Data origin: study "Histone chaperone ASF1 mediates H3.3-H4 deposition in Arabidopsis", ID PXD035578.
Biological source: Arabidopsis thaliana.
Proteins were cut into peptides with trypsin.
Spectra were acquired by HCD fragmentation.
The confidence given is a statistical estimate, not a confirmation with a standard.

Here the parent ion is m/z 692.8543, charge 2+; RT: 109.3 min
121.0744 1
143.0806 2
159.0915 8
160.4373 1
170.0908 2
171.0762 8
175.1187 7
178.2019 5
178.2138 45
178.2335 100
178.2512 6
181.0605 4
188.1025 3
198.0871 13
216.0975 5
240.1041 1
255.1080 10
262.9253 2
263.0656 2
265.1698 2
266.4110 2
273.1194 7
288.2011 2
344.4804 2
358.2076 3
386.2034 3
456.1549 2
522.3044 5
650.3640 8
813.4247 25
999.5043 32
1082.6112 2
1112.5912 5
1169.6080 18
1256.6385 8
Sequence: [Carbamidomethyl]-ASGLWYQSFLR
Match confidence: 85%
Mods: carbamidomethylation on the N-terminus
Formula: C65H93N17O17
Calculated monoisotopic mass: 1383.6935 Da
Precursor mass error: +0.4 ppm
Bonds covered: 9 of 10
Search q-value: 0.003
Residues the ladder does not order: S8-F9
Fragment annotation: 159.0915 = imm. W, 175.1187 = y1, 188.1025 = a2, 198.0871 = b2-18, 216.0975 = b2, 255.1080 = b3-18, 273.1194 = b3, 288.2011 = y2, 358.2076 = a4, 386.2034 = b4, 522.3044 = y4, 650.3640 = y5, 813.4247 = y6, 999.5043 = y7, 1112.5912 = y8, 1169.6080 = y9, 1256.6385 = y10